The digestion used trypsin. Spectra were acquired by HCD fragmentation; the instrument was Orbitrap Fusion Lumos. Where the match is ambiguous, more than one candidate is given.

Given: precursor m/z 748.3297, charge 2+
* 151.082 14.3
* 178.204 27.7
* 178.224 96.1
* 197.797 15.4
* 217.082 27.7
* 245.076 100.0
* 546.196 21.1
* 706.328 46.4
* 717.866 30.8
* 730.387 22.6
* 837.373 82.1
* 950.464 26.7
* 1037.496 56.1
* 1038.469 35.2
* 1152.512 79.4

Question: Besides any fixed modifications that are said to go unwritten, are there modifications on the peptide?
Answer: Yes, it bears carbamidomethylation on C8 and a diglycine remnant of ubiquitin on K10.

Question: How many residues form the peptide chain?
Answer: It has 11 residues.

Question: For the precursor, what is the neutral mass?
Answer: 1494.645 Da, found by subtracting 1.00728 from the m/z and multiplying the difference by 2.

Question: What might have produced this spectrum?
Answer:
* DEVDSLMC(+57.02)EK(+114.04)R, probability 0.99

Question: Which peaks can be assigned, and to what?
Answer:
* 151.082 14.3 none
* 178.204 27.7 none
* 178.224 96.1 none
* 197.797 15.4 none
* 217.082 27.7 a2
* 245.076 100.0 b2
* 546.196 21.1 b5
* 706.328 46.4 y4
* 717.866 30.8 none
* 730.387 22.6 none
* 837.373 82.1 y5
* 950.464 26.7 y6
* 1037.496 56.1 y7
* 1038.469 35.2 none
* 1152.512 79.4 y8

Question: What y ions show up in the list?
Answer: y4, y5, y6, y7 and y8.

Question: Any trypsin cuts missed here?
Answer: None.